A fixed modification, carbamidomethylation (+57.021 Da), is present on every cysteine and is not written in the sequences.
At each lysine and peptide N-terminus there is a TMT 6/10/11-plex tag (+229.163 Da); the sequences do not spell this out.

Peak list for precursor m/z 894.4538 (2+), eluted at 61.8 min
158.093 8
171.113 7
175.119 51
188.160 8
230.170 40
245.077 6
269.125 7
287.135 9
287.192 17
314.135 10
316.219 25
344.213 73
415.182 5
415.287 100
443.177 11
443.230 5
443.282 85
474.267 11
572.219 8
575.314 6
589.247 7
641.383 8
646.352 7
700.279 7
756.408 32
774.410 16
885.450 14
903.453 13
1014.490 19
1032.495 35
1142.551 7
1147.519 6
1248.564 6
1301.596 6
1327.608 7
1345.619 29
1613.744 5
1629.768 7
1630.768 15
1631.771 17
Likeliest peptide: GGVPTDEEQATGLER [almost certain]
Modified residues: only the fixed ones
Calculated mass: 1786.8900 Da
Precursor error: +1.7 ppm
Bonds covered: 12 of 14
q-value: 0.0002
Peptide ends: one end was not made by the enzyme
Stretches of unproven order: G12-E14
Assignments:
y_1+ 175.119
y_4+ 474.267
y_5+ 575.314
y_6+ 646.352
y_7+ 774.410
y_8+ 903.453
y_9+ 1032.495
y_10+ 1147.519
y_11+ 1248.564
y_12+ 1345.619
b_1+ 287.192
b_2+ 344.213
b_3+ 443.282
b_5+ 641.383
b_6+ 756.408
b_7+ 885.450
b_8+ 1014.490
b_9+ 1142.551
y_1-NH3+ 158.093
y_2-NH3+ 287.135
y_12-H2O+ 1327.608
a_2+ 316.219
a_3+ 415.287
int(GL) 171.113
int(DE) 245.077
int(PTD) 314.135
int(PTDE) 443.177
int(PTDEE) 572.219
int(PTDEEQ) 700.279
whole tag 230.170

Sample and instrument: Source organism: Mus musculus. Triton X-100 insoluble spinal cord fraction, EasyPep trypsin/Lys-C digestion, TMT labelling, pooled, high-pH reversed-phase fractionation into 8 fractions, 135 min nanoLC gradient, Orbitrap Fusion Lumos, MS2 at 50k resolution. The protein sample was treated with trypsin for digestion. Spectrometer: Orbitrap Fusion Lumos.